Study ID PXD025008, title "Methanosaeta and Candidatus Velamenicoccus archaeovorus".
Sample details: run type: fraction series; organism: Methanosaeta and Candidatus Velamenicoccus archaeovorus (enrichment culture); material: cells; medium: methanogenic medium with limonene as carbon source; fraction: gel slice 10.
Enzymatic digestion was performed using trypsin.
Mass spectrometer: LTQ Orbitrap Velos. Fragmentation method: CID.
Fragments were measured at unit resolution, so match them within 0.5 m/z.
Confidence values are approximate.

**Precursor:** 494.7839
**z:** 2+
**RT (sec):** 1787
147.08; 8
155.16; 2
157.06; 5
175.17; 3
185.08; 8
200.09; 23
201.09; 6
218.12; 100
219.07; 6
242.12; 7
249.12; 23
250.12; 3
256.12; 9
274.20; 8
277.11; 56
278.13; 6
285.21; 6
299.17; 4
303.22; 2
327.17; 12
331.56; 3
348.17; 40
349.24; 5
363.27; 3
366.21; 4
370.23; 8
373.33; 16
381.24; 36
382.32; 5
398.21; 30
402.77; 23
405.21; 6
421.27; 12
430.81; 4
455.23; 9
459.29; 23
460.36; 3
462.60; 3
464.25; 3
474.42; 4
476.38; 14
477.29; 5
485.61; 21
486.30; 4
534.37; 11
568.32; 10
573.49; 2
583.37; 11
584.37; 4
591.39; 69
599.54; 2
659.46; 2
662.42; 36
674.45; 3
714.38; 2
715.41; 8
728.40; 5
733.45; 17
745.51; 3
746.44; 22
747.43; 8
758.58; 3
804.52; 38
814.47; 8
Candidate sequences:
  AIAAAGLM(ox)VR, probability 0.99
Molecular formula: C42H77N13O12S | Monoisotopic mass: 987.5535 Da | Precursor error: -0.3 ppm | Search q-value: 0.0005 | Residues the ladder does not order: none
Matched peaks:
m/z 591.39: y5
m/z 804.52: y8
m/z 662.42: y6
m/z 398.21: b5
m/z 459.29: y9++
m/z 402.77: y8++
m/z 733.45: y7
m/z 421.27: y3
m/z 327.17: b4
m/z 534.37: y4
m/z 568.32: b7
m/z 256.12: b3
m/z 455.23: b6
m/z 274.20: y2
m/z 715.41: b8
m/z 814.47: b9
m/z 185.08: b2
m/z 299.17: a4
m/z 175.17: y1